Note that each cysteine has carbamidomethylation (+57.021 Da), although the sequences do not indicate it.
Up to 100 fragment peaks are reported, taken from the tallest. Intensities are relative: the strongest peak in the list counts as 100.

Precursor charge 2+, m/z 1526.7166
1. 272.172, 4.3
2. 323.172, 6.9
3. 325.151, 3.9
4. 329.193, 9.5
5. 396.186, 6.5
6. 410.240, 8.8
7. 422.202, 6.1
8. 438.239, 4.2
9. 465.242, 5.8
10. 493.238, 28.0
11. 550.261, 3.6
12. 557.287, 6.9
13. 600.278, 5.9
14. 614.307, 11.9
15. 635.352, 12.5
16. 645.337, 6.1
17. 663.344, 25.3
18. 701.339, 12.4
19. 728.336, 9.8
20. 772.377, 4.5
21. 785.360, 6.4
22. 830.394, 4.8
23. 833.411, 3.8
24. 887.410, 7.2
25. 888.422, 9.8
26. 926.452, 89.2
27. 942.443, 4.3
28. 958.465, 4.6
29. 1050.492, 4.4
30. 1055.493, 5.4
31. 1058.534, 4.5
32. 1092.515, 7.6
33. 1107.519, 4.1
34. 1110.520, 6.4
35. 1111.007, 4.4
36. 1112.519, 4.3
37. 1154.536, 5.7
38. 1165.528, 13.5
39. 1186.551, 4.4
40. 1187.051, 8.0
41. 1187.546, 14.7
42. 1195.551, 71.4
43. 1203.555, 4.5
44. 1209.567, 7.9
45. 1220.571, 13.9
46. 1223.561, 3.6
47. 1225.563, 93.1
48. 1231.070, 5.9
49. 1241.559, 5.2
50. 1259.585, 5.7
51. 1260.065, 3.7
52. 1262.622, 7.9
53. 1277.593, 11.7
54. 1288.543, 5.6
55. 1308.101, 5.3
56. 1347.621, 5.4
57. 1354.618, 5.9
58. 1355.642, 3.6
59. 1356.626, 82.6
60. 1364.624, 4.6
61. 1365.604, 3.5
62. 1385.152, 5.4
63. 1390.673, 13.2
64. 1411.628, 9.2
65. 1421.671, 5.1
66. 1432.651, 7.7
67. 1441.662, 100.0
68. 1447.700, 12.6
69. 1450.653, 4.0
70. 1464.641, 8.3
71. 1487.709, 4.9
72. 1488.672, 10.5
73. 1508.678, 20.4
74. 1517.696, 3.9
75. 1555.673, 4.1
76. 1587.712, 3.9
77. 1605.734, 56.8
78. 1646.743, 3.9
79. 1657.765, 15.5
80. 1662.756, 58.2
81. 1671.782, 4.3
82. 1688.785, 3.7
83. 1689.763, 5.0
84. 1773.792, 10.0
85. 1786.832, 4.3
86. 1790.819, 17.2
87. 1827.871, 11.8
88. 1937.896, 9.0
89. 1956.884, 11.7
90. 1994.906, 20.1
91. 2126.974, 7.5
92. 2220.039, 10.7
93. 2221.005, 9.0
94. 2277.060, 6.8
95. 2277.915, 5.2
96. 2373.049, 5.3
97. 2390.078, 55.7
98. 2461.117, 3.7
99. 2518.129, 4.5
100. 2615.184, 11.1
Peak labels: 272.172 -> y2 +PR; 329.193 -> y3 +G; 557.287 -> y5 +PM; 614.307 -> y6 +G; 701.339 -> y7 +S; 772.377 -> y8 +A; 926.452 -> y10 +PG; 1055.493 -> y11 +E; 1112.519 -> y12 +G; 1225.563 -> y13 +P(ox); 1354.618 -> y14 +E; 1411.628 -> y15 +G; 1508.678 -> y16 +P; 1605.734 -> y17 +P; 1662.756 -> y18 +G; 1790.819 -> y19 +Q; 1937.896 -> y20 +F; 1994.906 -> y21 +G; 2220.039 -> y23 +PQ; 1110.520 -> y23(2+); 2277.060 -> y24 +G; 2390.078 -> y25 +P(ox); 1195.551 -> y25(2+); 2461.117 -> y26 +A; 1231.070 -> y26(2+); 2518.129 -> y27 +G; 1259.585 -> y27(2+); 2615.184 -> y28 +P; 1308.101 -> y28(2+); 1356.626 -> y29(2+) +P; 1385.152 -> y30(2+) +G; 1441.662 -> y31(2+) +P(ox); 438.239 -> b5; 663.344 -> b8 +PGA; 833.411 -> b10 +P(ox)G; 1058.534 -> b12 +PQ; 1262.622 -> b14 +GF; 1390.673 -> b15 +Q; 1447.700 -> b16 +G; 1827.871 -> b20; 2126.974 -> b23 +P(ox)GE; 1587.712 -> y17-H2O; 1773.792 -> y19-NH3; 887.410 -> y19-NH3(2+); 2373.049 -> y25-NH3; 1186.551 -> y25-H2O(2+); 1187.051 -> y25-NH3(2+); 1347.621 -> y29-H2O(2+); 1432.651 -> y31-H2O(2+); 323.172 -> b4-H2O; 645.337 -> b8-H2O; 410.240 -> a5; 635.352 -> a8; 1517.696 -> prec-H2O(2+); 396.186 -> int. P(ox)GPQ; 422.202 -> int. P(ox)GPPG; 493.238 -> int. P(ox)GPPGA; 600.278 -> int. P(ox)GPQGF; 1187.546 -> y25-NH3(2+) isotope
Likeliest peptide: GLP(ox)GPPGAP(ox)GPQGFQGPPGEP(ox)GEPGASGPMGPR, 90%
Modified residues: oxidation on P3, oxidation on P9 and oxidation on P21
Monoisotopic mass: 3051.4145 Da
Share of listed intensity explained: 80%
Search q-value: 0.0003
Protein: Collagen alpha-1(I) chain (COL1A1, P02452)
Organism: Homo sapiens

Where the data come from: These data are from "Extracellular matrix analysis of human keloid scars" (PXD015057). Sample source (organism): Homo sapiens. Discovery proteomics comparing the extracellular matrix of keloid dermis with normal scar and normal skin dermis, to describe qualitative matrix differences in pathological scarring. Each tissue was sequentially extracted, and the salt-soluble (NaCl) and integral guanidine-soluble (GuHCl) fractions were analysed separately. The enzyme used for digestion was trypsin. The data come from Q Exactive.